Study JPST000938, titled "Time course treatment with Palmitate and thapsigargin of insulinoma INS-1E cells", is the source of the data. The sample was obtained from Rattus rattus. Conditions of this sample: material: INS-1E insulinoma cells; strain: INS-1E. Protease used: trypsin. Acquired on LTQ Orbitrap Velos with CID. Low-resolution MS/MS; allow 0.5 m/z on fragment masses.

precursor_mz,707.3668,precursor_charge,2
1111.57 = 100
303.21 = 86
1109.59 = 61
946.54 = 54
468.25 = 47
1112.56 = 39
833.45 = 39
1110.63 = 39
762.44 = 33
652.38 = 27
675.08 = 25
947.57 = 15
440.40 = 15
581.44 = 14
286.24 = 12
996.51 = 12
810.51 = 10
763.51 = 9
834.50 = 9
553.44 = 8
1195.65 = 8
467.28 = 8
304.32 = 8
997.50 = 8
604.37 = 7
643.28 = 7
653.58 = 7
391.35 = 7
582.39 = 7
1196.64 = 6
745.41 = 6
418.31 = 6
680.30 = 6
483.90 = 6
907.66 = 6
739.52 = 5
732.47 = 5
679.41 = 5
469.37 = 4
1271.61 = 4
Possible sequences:
- [iTRAQ8plex]-YLASAGEDQR (confidence 99%)
Chemical formula: C53[13C]7H96N17[15N]O21
Calculated monoisotopic mass: 1412.7203 Da
Matched intensity: 78%
Bonds covered: 7 of 9
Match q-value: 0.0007
Annotation:
1111.57	b8
303.21	y2
946.54	y9
468.25	b1
1112.56	b8 isotope
833.45	y8
762.44	y7
652.38	b3
675.08	y6
947.57	y9 isotope
440.40	a1
581.44	b2
286.24	y2-NH3
996.51	b7
810.51	b5
763.51	y7 isotope
834.50	y8 isotope
553.44	a2
997.50	b7 isotope
604.37	y5
653.58	b3 isotope
582.39	b2 isotope
745.41	y7-NH3
418.31	y3
739.52	b4
469.37	b1 isotope